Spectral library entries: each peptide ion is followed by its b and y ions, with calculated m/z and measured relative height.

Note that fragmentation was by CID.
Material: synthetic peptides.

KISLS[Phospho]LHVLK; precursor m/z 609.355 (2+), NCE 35
242.186|21.0 = b(2)
260.197|24.0 = y(2)
305.154|4.0 = b(5)^2
329.218|13.0 = b(3)
359.265|38.0 = y(3)
361.696|12.0 = b(6)^2
388.707|29.0 = y(6)^2
430.225|37.0 = b(7)^2
442.302|31.0 = b(4)
445.249|17.0 = y(7)^2
479.760|53.0 = b(8)^2
496.324|96.0 = y(4)
536.302|63.0 = b(9)^2
545.307|100.0 = y(9)^2
609.301|5.0 = b(5)
722.385|22.0 = b(6)
776.407|33.0 = y(6)
859.444|21.0 = b(7)
889.491|7.0 = y(7)
958.512|32.0 = b(8)
976.523|54.0 = y(8)
1071.596|41.0 = b(9)
1089.607|36.0 = y(9)

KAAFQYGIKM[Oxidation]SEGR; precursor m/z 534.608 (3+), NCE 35
175.119|1.0 = y(1)
232.140|10.0 = y(2)
362.176|4.0 = y(6)^2
418.245|1.0 = b(4)
418.718|2.0 = y(7)^2
447.229|2.0 = y(8)^2
448.215|3.0 = y(4)
504.287|2.0 = b(9)^2
528.761|37.0 = y(9)^2
546.303|1.0 = b(5)
592.790|2.0 = y(10)^2
595.250|8.0 = y(5)
666.324|8.0 = y(11)^2
685.842|9.0 = b(12)^2
701.843|45.0 = y(12)^2
709.367|1.0 = b(6)
723.345|3.0 = y(6)
737.361|100.0 = y(13)^2
766.388|1.0 = b(7)
879.472|6.0 = b(8)
893.451|2.0 = y(8)

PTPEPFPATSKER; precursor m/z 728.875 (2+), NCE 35
425.203|4.0 = b(4)
516.777|24.0 = y(9)^2
620.336|1.0 = y(5)
629.825|100.0 = y(11)^2
669.324|2.0 = b(6)
680.349|7.0 = y(12)^2
788.426|8.0 = y(7)
1032.547|24.0 = y(9)
1258.643|6.0 = y(11)

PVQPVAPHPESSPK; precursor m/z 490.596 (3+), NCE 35
197.128|11.0 = b(2)
322.666|3.0 = y(6)^2
325.187|22.0 = b(3)
391.196|2.0 = y(7)^2
413.732|12.0 = b(8)^2
418.230|2.0 = y(4)
422.240|4.0 = b(4)
439.722|6.0 = y(8)^2
462.259|4.0 = b(9)^2
475.241|10.0 = y(9)^2
524.775|3.0 = y(10)^2
573.301|100.0 = y(11)^2
592.345|2.0 = b(6)
613.812|2.0 = b(12)^2
637.330|19.0 = y(12)^2
644.325|8.0 = y(6)
686.865|4.0 = y(13)^2
826.457|2.0 = b(8)
878.437|5.0 = y(8)
949.474|1.0 = y(9)

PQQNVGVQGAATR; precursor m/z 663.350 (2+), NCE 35
226.119|13.0 = b(2)
276.167|4.0 = y(2)
347.204|10.0 = y(3)
351.698|1.0 = y(7)^2
354.177|15.0 = b(3)
418.241|4.0 = y(4)
468.220|11.0 = b(4)
475.262|22.0 = y(5)
550.794|19.0 = y(11)^2
567.289|35.0 = b(5)
603.321|33.0 = y(6)
614.823|10.0 = y(12)^2
624.310|8.0 = b(6)
702.389|9.0 = y(7)
723.378|6.0 = b(7)
759.411|100.0 = y(8)
851.437|9.0 = b(8)
858.479|21.0 = y(9)
908.458|2.0 = b(9)
972.522|32.0 = y(10)
979.496|4.0 = b(10)
1050.533|3.0 = b(11)
1100.581|41.0 = y(11)
1151.580|4.0 = b(12)

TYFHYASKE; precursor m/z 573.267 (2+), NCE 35
217.616|1.1 = y(4)^2
265.118|34.1 = b(2)
276.155|9.1 = y(2)
363.187|17.0 = y(3)
367.677|14.8 = y(6)^2
412.187|10.2 = b(3)
434.225|23.9 = y(4)
435.693|5.7 = b(7)^2
441.211|63.6 = y(7)^2
499.740|78.4 = b(8)^2
522.743|37.5 = y(8)^2
549.246|34.1 = b(4)
597.288|47.7 = y(5)
712.309|23.9 = b(5)
734.347|100.0 = y(6)
783.346|43.2 = b(6)
870.378|51.1 = b(7)
881.415|100.0 = y(7)
998.473|20.5 = b(8)
1044.479|1.1 = y(8)

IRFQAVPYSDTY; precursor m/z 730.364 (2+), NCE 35
283.129|2.0 = y(2)
485.188|1.0 = y(4)
545.319|2.0 = b(4)
616.357|4.0 = b(5)
639.828|22.0 = b(11)^2
648.251|1.0 = y(5)
715.425|100.0 = b(6)
745.304|84.0 = y(6)
844.372|3.0 = y(7)
915.409|1.0 = y(8)
975.541|6.0 = b(8)
1062.573|3.0 = b(9)
1177.600|4.0 = b(10)
1190.536|1.0 = y(10)

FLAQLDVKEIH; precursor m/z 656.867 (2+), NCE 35
261.160|20.0 = b(2)
269.161|16.0 = y(2)
313.187|5.0 = y(5)^2
332.197|12.0 = b(3)
398.203|8.0 = y(3)
427.243|3.0 = y(7)^2
460.255|9.0 = b(4)
491.272|11.0 = y(8)^2
522.790|2.0 = b(9)^2
526.298|100.0 = y(4)
573.340|11.0 = b(5)
579.332|1.0 = b(10)^2
583.332|20.0 = y(10)^2
625.367|32.0 = y(5)
688.366|10.0 = b(6)
740.394|53.0 = y(6)
787.435|13.0 = b(7)
853.478|51.0 = y(7)
915.530|3.0 = b(8)
981.536|40.0 = y(8)
1044.572|36.0 = b(9)
1052.573|42.0 = y(9)
1157.656|64.0 = b(10)
1165.658|7.0 = y(10)

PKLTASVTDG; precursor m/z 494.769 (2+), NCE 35
191.066|7.0 = y(2)
226.155|5.0 = b(2)
292.114|13.0 = y(3)
339.239|4.0 = b(3)
349.216|2.0 = b(7)^2
391.182|10.0 = y(4)
399.740|5.0 = b(8)^2
440.287|8.0 = b(4)
457.253|100.0 = b(9)^2
478.214|7.0 = y(5)
511.324|9.0 = b(5)
549.251|4.0 = y(6)
598.356|10.0 = b(6)
650.299|3.0 = y(7)
697.424|31.0 = b(7)
763.383|5.0 = y(8)
798.472|20.0 = b(8)
891.478|1.0 = y(9)

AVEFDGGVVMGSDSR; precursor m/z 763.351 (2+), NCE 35
262.151|13.0 = y(2)
300.155|8.7 = b(3)
376.174|2.9 = y(7)^2
377.178|8.7 = y(3)
447.224|7.2 = b(4)
454.219|2.9 = y(9)^2
464.210|13.0 = y(4)
482.729|4.3 = y(10)^2
521.231|78.3 = y(5)
540.243|4.3 = y(11)^2
562.251|17.4 = b(5)
613.777|17.4 = y(12)^2
619.272|7.2 = b(6)
652.272|98.5 = y(6)
676.294|18.8 = b(7)
678.298|42.0 = y(13)^2
727.833|15.9 = y(14)^2
751.340|100.0 = y(7)
775.362|31.9 = b(8)
850.409|14.5 = y(8)
874.430|56.5 = b(9)
907.430|17.4 = y(9)
964.452|46.4 = y(10)
1005.471|44.9 = b(10)
1062.492|14.5 = b(11)
1079.479|34.8 = y(11)
1149.525|8.7 = b(12)
1226.547|33.3 = y(12)
1264.551|10.1 = b(13)
1351.583|5.8 = b(14)
1355.590|8.7 = y(13)

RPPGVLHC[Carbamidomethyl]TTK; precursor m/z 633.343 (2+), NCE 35
248.160|11.0 = y(2)
254.161|10.0 = b(2)
349.208|18.0 = y(3)
379.227|29.0 = b(7)^2
408.235|3.0 = b(4)
429.729|8.0 = y(7)^2
459.242|40.0 = b(8)^2
507.304|22.0 = b(5)
509.239|69.0 = y(4)
555.292|19.0 = y(10)^2
560.290|46.0 = b(10)^2
620.388|51.0 = b(6)
646.298|16.0 = y(5)
757.447|100.0 = b(7)
759.382|15.0 = y(6)
858.450|1.0 = y(7)
915.472|12.0 = y(8)
917.477|32.0 = b(8)
1012.524|16.0 = y(9)
1018.525|28.0 = b(9)
1109.577|46.0 = y(10)
1119.573|12.0 = b(10)

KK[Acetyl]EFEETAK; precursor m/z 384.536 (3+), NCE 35
147.113|18.0 = y(1)
214.629|5.0 = b(3)^2
218.150|11.0 = y(2)
224.624|3.0 = y(4)^2
288.163|15.0 = b(4)^2
289.145|3.0 = y(5)^2
299.208|8.0 = b(2)
319.198|52.0 = y(3)
352.684|78.0 = b(5)^2
362.679|29.0 = y(6)^2
417.206|31.0 = b(6)^2
427.201|19.0 = y(7)^2
428.250|12.0 = b(3)
448.240|100.0 = y(4)
467.729|19.0 = b(7)^2
503.248|13.0 = b(8)^2
512.253|21.0 = y(8)^2
575.319|16.0 = b(4)
577.283|20.0 = y(5)
704.361|11.0 = b(5)
833.404|2.0 = b(6)